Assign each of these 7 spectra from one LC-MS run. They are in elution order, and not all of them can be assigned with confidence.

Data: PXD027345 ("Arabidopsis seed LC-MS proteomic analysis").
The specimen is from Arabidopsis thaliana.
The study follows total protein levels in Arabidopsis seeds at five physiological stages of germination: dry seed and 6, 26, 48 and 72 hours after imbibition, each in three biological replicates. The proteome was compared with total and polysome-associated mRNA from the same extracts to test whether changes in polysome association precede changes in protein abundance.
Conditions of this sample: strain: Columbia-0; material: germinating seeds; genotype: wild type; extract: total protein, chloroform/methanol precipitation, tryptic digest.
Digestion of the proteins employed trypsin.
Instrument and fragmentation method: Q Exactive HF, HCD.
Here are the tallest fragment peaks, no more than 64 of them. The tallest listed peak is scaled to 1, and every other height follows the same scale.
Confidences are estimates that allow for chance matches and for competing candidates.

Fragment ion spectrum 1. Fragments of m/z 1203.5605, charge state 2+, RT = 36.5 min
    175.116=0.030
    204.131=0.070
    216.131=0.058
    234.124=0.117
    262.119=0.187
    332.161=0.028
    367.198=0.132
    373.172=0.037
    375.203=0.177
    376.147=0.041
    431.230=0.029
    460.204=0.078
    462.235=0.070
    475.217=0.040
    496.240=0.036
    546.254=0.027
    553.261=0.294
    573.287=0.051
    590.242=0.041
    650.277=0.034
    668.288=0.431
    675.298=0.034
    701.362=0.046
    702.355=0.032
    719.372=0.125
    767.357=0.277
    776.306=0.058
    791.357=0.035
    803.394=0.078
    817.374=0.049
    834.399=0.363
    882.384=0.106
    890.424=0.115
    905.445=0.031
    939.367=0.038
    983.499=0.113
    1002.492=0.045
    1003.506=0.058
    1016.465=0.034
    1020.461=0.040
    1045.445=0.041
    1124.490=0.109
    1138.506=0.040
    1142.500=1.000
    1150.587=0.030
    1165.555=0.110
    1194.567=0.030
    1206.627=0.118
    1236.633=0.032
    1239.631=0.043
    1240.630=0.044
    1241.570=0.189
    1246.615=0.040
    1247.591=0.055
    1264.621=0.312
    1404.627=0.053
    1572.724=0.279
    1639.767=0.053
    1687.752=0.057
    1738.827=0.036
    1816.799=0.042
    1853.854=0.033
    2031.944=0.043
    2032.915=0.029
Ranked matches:
1. NFLSKEDPAYVPYDVN[Deamidated]GEYGK	0.99
Peaks accounted for: 234.12: a2; 262.12: b2; 332.16: PAY internal; 367.20: y3; 373.17: KED internal; 375.20: b3; 431.23: PAYV internal; 460.20: SKED internal; 462.24: b4; 475.22: VPYD internal; 496.24: y4; 553.26: y5; 590.24: PYDVN[Deamidated] internal; 650.28: y6-H2O; 668.29: y6; 701.36: b6-H2O; 719.37: b6; 767.36: y7; 817.37: b7-NH3; 834.40: b7; 882.38: y8; 1002.49: b9; 1016.47: y18^2; 1020.46: b18^2; 1045.45: y9; 1124.49: y10-H2O; 1142.50: y10; 1165.56: b10; 1194.57: p-H2O^2; 1236.63: a11; 1241.57: y11; 1246.62: b11-H2O; 1247.59: b11-NH3; 1264.62: b11; 1404.63: y12; 1572.72: y14; 1639.77: b14; 1687.75: y15; 1738.83: b15; 1816.80: y16; 1853.85: b16

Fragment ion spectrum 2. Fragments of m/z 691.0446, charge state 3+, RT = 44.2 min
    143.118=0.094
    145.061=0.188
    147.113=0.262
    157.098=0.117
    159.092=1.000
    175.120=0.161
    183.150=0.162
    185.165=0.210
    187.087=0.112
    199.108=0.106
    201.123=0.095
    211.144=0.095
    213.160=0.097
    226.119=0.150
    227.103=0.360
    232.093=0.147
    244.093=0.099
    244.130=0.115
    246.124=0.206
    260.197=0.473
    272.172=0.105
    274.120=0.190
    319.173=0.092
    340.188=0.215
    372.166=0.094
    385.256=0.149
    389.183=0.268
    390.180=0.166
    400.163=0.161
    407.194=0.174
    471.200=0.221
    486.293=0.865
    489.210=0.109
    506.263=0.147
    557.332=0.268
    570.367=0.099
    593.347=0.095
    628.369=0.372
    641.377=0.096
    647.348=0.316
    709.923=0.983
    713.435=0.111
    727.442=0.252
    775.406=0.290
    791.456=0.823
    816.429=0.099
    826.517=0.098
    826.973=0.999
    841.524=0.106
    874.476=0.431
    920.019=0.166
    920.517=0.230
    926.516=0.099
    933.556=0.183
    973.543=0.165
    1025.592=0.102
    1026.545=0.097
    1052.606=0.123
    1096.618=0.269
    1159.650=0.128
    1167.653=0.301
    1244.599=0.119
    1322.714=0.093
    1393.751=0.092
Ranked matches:
1. SGSWAYPRLPEVVAAPELK picked at isotope +1	0.99
Peaks accounted for: 145.06: b2; 147.11: y1; 159.09: immonium W; 183.15: LP-CO internal; 199.11: PE-CO internal; 211.14: LP internal; 227.10: PE internal; 232.09: b3; 246.12: SW-CO internal; 260.20: y2; 274.12: SW internal; 340.19: LPE internal; 400.16: b4-H2O; 471.20: b5-H2O; 486.29: y4; 489.21: b5; 557.33: y5; 628.37: y6; 709.92: y13^2; 727.44: y7; 791.46: y14^2; 826.97: y15^2; 920.02: y16^2; 920.52: y16^2+i; 1052.61: y10; 1244.60: b11

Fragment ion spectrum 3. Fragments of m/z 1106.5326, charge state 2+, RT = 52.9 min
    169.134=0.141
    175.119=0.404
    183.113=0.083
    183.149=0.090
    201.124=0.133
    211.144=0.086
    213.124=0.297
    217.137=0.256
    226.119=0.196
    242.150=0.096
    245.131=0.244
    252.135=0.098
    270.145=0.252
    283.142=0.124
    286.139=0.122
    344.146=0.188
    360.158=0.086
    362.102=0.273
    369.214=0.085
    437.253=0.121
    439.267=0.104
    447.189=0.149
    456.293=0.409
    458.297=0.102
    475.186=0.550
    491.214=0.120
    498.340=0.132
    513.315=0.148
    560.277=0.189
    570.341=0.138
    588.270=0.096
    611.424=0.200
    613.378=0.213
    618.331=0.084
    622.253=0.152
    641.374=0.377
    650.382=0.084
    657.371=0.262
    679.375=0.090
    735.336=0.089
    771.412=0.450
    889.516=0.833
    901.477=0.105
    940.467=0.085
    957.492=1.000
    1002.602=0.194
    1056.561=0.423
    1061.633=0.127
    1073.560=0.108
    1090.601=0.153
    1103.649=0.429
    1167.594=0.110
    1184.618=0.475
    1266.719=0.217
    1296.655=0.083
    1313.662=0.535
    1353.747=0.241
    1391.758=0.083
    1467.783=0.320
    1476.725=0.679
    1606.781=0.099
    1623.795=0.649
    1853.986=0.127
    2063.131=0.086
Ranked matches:
1. IMDDIFYEQVWNSNPALR picked at isotope +1	0.99
Peaks accounted for: 175.12: y1; 217.14: a2; 245.13: b2; 283.14: NPA internal; 344.15: DDI internal; 360.16: b3; 362.10: MDD internal; 439.27: y4-NH3; 447.19: a4; 456.29: y4; 475.19: b4; 491.21: DDIF internal; 560.28: a5; 570.34: y5; 588.27: b5; 657.37: y6; 735.34: b6; 771.41: y7; 940.47: y8-NH3; 957.49: y8; 1056.56: y9; 1167.59: y10-NH3; 1184.62: y10; 1313.66: y11; 1476.73: y12; 1606.78: y13-NH3; 1623.80: y13

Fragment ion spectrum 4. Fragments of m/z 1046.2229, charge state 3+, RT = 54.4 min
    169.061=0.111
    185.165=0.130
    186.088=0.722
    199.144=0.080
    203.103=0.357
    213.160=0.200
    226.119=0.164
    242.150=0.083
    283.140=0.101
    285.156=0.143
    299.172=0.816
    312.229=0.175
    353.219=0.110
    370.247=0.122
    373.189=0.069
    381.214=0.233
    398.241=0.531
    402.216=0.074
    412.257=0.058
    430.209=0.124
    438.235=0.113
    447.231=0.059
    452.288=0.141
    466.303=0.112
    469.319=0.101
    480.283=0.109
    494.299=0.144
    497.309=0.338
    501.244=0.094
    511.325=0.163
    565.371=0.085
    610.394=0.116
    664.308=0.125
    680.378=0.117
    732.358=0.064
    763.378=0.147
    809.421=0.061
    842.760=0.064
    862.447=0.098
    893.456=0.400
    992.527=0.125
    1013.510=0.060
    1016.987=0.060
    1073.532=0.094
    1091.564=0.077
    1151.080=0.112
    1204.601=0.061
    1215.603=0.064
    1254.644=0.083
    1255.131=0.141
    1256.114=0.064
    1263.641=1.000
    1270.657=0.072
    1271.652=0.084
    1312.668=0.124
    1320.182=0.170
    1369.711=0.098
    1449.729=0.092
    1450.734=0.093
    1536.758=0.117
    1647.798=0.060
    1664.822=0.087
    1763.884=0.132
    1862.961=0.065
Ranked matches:
1. GQLVVIPQGFAYVVQSHGNK[Carboxymethyl]FEWISFK	0.35
Peaks accounted for: 169.06: b2-NH3; 186.09: b2; 283.14: PQG internal; 299.17: b3; 312.23: LVV internal; 370.25: a4; 381.21: y3; 398.24: b4; 430.21: PQGF internal; 480.28: b5-NH3; 494.30: y4; 497.31: b5; 501.24: PQGFA internal; 610.39: b6; 664.31: PQGFAY internal; 680.38: y5; 809.42: y6; 1215.60: y20^2; 1255.13: y21-H2O^2; 1369.71: b24-H2O^2; 1647.80: y13-H2O

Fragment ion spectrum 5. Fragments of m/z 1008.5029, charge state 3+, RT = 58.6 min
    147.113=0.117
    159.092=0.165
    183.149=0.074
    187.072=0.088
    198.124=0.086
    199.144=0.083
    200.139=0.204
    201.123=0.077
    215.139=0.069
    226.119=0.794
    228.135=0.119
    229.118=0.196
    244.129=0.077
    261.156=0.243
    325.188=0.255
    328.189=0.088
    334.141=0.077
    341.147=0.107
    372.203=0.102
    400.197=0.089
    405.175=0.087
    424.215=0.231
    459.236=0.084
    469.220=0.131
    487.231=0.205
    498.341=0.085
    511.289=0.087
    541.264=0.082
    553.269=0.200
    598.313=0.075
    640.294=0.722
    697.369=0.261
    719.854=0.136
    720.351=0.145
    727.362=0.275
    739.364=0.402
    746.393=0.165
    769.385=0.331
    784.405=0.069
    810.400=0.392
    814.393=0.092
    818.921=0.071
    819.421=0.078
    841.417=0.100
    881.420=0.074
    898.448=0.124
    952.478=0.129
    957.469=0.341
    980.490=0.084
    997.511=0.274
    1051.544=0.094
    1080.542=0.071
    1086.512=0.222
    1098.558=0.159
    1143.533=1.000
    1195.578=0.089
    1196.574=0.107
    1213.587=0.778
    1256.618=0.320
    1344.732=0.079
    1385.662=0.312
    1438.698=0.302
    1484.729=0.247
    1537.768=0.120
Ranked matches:
1. VGGWSPISNVTDPQVVEIGEFAVSEYNK picked at isotope +2	0.99
Peaks accounted for: 147.11: y1; 159.09: immonium W; 187.07: GE internal; 198.12: PQ-CO internal; 199.14: VV internal; 200.14: QV-CO internal; 201.12: IS internal; 226.12: PQ internal; 228.14: QV internal; 229.12: VE internal; 244.13: y2-NH3; 261.16: y2; 325.19: PQV internal; 328.19: VVE internal; 334.14: GEF internal; 341.15: DPQ internal; 372.20: a4; 400.20: b4; 405.18: GEFA internal; 459.24: a5; 469.22: b5-H2O; 487.23: b5; 511.29: PISNV internal; 640.29: y5; 697.37: b7; 739.36: y6; 784.41: b8; 810.40: y7; 881.42: b9-NH3; 898.45: b9; 957.47: y8; 980.49: b10-NH3; 997.51: b10; 1080.54: b11-H2O; 1086.51: y9; 1098.56: b11; 1143.53: y10; 1195.58: b12-H2O; 1196.57: b12-H2O+i; 1213.59: b12; 1256.62: y11; 1385.66: y12; 1438.70: b14; 1484.73: y13; 1537.77: b15

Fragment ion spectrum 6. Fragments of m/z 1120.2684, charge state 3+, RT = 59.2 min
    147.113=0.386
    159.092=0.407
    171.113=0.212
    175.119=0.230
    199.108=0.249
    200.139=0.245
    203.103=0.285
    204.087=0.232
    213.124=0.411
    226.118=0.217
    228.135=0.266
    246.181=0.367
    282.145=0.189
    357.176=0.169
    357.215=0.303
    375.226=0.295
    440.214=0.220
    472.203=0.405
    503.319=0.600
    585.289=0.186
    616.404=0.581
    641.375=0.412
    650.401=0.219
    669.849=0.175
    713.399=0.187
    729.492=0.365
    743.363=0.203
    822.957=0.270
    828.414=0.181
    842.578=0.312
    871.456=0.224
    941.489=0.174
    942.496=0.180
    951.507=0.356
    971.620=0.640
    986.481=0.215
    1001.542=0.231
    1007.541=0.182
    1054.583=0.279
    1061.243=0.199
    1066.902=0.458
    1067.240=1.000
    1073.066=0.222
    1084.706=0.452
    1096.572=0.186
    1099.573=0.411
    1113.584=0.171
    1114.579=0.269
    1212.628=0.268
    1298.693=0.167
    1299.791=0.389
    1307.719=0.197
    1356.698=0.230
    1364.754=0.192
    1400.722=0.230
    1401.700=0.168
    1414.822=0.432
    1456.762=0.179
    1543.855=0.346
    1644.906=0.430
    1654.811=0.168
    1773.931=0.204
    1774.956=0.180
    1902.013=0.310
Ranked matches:
1. ASPTTGDIKDILGSVGAETEDSQIELLLKEVK picked at isotope +2	0.99
Peaks accounted for: 147.11: y1; 171.11: LG internal; 199.11: PT internal; 203.10: TT internal; 228.14: a3; 246.18: y2; 357.18: b4; 357.22: y3-H2O; 375.23: y3; 440.21: b5-H2O; 472.20: PTTGD internal; 503.32: y4; 585.29: PTTGDI internal; 616.40: y5; 650.40: y11^2; 669.85: b14-H2O^2; 729.49: y6; 743.36: b8; 822.96: y14^2; 842.58: y7; 871.46: b9; 942.50: y17-H2O^2; 951.51: y17^2; 971.62: y8; 986.48: b10; 1066.90: y30^3; 1067.24: y30^3+i; 1073.07: y20^2; 1084.71: y9; 1099.57: b11; 1113.58: p-H2O^3; 1212.63: b12; 1298.69: y24-H2O^2; 1299.79: y11; 1307.72: y24^2; 1356.70: b14; 1414.82: y12; 1543.86: y13; 1644.91: y14; 1773.93: y15; 1902.01: y17

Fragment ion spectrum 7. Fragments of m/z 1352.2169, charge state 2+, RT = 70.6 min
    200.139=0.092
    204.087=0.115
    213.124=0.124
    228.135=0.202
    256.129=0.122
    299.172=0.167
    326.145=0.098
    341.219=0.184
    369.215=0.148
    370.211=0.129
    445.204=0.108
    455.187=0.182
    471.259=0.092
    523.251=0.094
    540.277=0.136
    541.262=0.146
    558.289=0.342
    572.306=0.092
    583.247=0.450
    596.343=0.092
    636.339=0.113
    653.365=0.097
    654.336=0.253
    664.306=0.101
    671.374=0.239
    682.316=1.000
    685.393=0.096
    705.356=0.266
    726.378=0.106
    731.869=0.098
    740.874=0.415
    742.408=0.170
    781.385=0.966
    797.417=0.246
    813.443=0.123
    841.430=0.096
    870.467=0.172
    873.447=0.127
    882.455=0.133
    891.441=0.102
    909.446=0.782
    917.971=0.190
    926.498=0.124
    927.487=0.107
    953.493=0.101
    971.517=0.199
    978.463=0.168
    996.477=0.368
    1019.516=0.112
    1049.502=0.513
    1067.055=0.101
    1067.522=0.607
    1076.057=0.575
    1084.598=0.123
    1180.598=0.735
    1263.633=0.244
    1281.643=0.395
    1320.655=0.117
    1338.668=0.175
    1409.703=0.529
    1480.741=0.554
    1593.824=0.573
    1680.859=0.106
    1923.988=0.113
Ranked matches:
1. TSHEQVVQSALTGAAISTAANLLSSVF picked at isotope +1	0.99
Peaks accounted for: 200.14: QV-CO internal; 228.14: QV internal; 299.17: ANL internal; 326.15: b3; 341.22: NLL internal; 370.21: AANL internal; 455.19: b4; 583.25: b5; 664.31: b6-H2O; 682.32: b6; 705.36: b14^2; 731.87: b15-H2O^2; 740.87: b15^2; 781.39: b7; 797.42: b16^2; 882.46: b18-H2O^2; 909.45: b8; 917.97: b19-H2O^2; 953.49: b20-H2O^2; 978.46: b9-H2O; 996.48: b9; 1019.52: b21^2; 1049.50: b10-H2O; 1067.06: b22-H2O^2; 1067.52: b10; 1076.06: b22^2; 1180.60: b11; 1263.63: b12-H2O; 1281.64: b12; 1320.66: b13-H2O; 1338.67: b13; 1409.70: b14; 1480.74: b15; 1593.82: b16; 1680.86: b17; 1923.99: b20